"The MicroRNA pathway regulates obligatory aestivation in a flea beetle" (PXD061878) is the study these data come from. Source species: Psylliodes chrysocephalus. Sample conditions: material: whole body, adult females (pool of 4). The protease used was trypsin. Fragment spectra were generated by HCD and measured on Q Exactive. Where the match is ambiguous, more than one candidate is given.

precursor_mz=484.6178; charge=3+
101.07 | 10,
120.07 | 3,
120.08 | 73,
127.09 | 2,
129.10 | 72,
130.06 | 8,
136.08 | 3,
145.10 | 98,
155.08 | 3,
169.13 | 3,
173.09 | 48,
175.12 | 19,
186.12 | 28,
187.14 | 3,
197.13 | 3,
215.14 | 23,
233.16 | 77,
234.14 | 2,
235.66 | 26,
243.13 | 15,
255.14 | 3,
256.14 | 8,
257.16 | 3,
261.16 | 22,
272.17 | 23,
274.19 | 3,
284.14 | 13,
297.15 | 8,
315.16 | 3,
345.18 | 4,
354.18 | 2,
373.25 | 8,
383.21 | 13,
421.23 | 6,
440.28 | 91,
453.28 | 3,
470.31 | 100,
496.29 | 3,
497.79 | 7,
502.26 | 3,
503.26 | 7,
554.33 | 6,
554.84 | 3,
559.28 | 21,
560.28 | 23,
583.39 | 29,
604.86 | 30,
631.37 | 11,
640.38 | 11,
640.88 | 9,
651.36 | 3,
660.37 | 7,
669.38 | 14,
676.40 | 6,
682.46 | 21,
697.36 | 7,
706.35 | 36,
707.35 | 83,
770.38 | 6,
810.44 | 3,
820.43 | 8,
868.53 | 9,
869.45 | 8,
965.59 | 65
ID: TAEGKPWVLPVVR
Confidence: 0.99
PTMs: none
Theoretical neutral mass: 1450.8296 Da
Precursor error: +1.3 ppm
Intensity explained: 40%
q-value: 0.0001
Precursor neutral mass: 1450.832 Da
Interpreted peaks: 175.12 (y1); 274.19 (y2); 373.25 (y3); 470.31 (y4); 235.66 (y4 2+); 583.39 (y5); 682.46 (y6); 868.53 (y7); 965.59 (y8); 640.38 (y11 2+); 173.09 (b2); 770.38 (b7); 869.45 (b8); 257.16 (y2-NH3); 453.28 (y4-NH3); 631.37 (y11-H2O 2+); 155.08 (b2-H2O); 284.14 (b6-NH3 2+); 145.10 (a2); 297.15 (internal EGK-H2O); 315.16 (internal EGK); 383.21 (internal PWV); 496.29 (internal PWVL)